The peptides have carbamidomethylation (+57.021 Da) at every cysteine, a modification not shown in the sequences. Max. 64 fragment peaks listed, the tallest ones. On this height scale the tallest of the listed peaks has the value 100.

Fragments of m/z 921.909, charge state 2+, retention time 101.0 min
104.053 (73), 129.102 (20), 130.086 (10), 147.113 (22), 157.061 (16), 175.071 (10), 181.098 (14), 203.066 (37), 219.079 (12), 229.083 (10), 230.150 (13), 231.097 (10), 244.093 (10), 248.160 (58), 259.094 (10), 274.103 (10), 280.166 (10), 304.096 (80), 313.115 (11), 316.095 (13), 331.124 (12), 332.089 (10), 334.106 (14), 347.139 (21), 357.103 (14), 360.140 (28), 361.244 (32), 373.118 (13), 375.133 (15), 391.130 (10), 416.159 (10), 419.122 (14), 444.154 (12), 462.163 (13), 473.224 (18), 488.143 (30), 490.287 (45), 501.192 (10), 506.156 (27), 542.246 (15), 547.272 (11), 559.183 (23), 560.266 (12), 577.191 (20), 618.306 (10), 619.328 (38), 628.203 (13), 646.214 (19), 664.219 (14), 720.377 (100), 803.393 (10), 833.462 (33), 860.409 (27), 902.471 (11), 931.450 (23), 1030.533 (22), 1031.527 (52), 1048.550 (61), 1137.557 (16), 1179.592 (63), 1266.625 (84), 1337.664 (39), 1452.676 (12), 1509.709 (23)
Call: SDMGDASMQSITEEITK - 0.99
PTMs: none
Chemical formula: C73H123N19O32S2
Monoisotopic mass: 1841.8023 Da
Explained intensity: 82%
Cleavages seen: 14 of 16
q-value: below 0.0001
Measured neutral mass: 1841.803 Da
Interpreted peaks: 104.053 immonium M; 129.102 y1-H2O; 130.086 y1-NH3; 147.113 y1; 175.071 a2; 203.066 b2; 219.079 internal-SM; 230.150 y2-H2O; 231.097 internal-TE; 244.093 internal-GDA; 248.160 y2; 259.094 internal-EE; 274.103 internal-DAS; 304.096 internal-DMG; 316.095 b3-H2O; 331.124 internal-GDAS; 334.106 b3; 347.139 internal-SMQ; 360.140 internal-TEE; 361.244 y3; 373.118 b4-H2O; 375.133 internal-MGDA; 391.130 b4; 419.122 internal-DMGD; 473.224 internal-ITEE; 488.143 b5-H2O; 490.287 y4; 506.156 b5; 559.183 b6-H2O; 577.191 b6; 619.328 y5; 646.214 b7-H2O; 664.219 b7; 720.377 y6; 833.462 y7; 1030.533 y9-H2O; 1031.527 y9-NH3; 1048.550 y9; 1179.592 y10; 1266.625 y11; 1337.664 y12; 1452.676 y13; 1509.709 y14
Further peaks fit a co-eluting peptide: AFEEKFGVSAAPTVVAGAVAGGGAAAAEEK, charge 3, m/z 921.47; its peaks: 547.272 y5; 618.306 y6; 803.393 y9; 860.409 y10; 931.450 y11; 1137.557 b11

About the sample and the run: Sample: Helicobacter cinaedi CCUG 18818 = ATCC BAA-847. Sample details: strain: ATCC BAA-847. Proteins were digested with trypsin. Acquired on Q Exactive HF.